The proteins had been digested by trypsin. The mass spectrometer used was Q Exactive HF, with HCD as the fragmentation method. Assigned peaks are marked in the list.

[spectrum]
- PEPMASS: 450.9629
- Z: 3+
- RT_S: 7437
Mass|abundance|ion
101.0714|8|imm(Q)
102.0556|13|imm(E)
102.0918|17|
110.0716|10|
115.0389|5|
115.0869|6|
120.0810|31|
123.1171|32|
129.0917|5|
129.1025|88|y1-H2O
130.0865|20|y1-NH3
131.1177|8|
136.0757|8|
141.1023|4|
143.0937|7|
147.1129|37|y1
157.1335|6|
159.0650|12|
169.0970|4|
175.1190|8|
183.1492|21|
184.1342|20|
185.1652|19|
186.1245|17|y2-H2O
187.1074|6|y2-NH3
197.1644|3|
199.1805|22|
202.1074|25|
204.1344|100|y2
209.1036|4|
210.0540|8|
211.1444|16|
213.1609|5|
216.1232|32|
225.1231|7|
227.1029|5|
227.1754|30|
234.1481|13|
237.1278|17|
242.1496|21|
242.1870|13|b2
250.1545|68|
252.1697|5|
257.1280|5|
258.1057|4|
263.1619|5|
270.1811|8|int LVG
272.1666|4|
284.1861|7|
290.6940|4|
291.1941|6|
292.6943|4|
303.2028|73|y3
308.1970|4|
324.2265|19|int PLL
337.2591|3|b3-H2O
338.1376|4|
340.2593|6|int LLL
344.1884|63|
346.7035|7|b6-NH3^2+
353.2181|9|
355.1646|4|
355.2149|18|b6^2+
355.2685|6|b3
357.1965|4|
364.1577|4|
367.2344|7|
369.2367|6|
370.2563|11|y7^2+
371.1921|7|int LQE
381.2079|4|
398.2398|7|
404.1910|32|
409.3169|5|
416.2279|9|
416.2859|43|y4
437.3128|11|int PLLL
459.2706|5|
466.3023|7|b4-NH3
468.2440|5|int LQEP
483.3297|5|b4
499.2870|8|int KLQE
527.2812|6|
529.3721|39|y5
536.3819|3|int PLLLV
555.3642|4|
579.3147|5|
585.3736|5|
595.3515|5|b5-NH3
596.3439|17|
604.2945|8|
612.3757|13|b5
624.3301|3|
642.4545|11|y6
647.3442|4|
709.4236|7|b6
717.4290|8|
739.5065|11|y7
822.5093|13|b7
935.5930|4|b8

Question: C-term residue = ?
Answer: Lysine, K.

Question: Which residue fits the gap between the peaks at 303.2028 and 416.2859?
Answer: The gap amounts to 113.0831; the matching residue is leucine or isoleucine (L/I) at residue mass 113.0841.

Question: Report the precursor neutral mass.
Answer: Subtract 1.00728 from the m/z and multiply the result by 3: 1349.867 Da.

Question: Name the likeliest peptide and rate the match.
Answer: IKLQEPLLLVGK
Est. probability: 99%

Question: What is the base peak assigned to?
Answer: The annotation at m/z 204.1344 is y2, which stands for the last 2 residues (GK), charge 1+.

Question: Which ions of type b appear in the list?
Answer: b2, b3, b4, b5, b6, b7 and b8.

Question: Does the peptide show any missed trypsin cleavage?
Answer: 1, on the C-terminal side of K2.